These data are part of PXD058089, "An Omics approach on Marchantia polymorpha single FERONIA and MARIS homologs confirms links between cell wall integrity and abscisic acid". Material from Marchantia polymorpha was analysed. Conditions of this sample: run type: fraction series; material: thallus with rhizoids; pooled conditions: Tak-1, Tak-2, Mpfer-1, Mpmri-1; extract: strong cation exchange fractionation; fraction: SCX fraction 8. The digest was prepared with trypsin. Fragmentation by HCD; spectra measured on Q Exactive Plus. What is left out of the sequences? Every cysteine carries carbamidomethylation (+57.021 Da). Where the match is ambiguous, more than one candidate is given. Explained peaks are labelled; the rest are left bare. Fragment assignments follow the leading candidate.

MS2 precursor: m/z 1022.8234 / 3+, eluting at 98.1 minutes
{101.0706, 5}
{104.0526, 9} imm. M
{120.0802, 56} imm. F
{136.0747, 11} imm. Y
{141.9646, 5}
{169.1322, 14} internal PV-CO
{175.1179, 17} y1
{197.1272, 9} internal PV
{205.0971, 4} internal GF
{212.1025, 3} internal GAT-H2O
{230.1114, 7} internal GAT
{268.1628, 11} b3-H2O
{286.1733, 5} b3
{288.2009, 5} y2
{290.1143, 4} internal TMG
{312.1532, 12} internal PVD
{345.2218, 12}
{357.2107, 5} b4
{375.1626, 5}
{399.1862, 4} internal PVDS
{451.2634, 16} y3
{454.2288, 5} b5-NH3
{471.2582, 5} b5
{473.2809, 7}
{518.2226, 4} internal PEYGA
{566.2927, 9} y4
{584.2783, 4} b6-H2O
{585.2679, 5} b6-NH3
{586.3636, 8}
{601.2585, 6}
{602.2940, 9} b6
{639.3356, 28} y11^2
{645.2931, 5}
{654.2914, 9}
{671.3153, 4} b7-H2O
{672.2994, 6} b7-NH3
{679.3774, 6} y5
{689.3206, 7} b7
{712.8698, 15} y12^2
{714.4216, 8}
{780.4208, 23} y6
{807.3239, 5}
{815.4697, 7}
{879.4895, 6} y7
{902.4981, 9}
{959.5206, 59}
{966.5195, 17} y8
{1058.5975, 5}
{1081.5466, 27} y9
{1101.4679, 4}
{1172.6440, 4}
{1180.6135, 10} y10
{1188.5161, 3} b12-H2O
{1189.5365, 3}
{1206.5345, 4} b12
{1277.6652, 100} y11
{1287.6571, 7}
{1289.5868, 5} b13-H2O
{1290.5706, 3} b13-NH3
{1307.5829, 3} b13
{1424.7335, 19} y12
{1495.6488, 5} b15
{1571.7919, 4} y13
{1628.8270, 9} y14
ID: ATIANMSPEYGATMGFFPVDSVTLDYLR (0.99)
Explained intensity: 76%; Bond coverage: 21 of 27; Protein: aconitate hydratase (AXG93_1409s1050, A0A176WHX0); Residues: 532-559; Protein's organism: Marchantia polymorpha; Neutral mass: 3065.448 Da; Order not shown by the fragments: A1-I3, P8-A12